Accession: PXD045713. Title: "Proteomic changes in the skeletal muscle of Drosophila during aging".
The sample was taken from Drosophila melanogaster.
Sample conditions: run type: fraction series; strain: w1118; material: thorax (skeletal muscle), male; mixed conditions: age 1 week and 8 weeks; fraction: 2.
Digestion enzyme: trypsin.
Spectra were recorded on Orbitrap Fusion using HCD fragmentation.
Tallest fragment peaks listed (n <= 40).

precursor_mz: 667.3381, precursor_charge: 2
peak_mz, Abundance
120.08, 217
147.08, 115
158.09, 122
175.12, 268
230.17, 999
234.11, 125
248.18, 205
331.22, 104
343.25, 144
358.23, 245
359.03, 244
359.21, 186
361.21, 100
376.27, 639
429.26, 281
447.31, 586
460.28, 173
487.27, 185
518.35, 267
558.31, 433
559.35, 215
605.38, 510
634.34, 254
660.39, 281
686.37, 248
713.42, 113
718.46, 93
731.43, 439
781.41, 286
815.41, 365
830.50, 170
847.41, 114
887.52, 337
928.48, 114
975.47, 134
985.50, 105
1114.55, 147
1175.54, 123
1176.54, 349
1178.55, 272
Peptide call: [TMT6plex]-EQFFFGSSR
Confidence: 99%
Molecular formula: C59[13C]4H89N14[15N]O17
Theoretical neutral mass: 1332.6665 Da
Mass error: -3.7 ppm
Share of listed intensity explained: 30%
Bond coverage: 7 of 8
From protein: Scribble, isoform N (scrib, A0A0B4K6I1)
Order not shown by the fragments: none
Fragment matches: [(175.12, "y1"), (847.41, "y7"), (975.47, "y8"), (359.21, "b1"), (487.27, "b2"), (634.34, "b3"), (781.41, "b4"), (928.48, "b5"), (985.50, "b6"), (158.09, "y1-NH3"), (331.22, "a1"), (120.08, "F immonium"), (230.17, "tag ion")]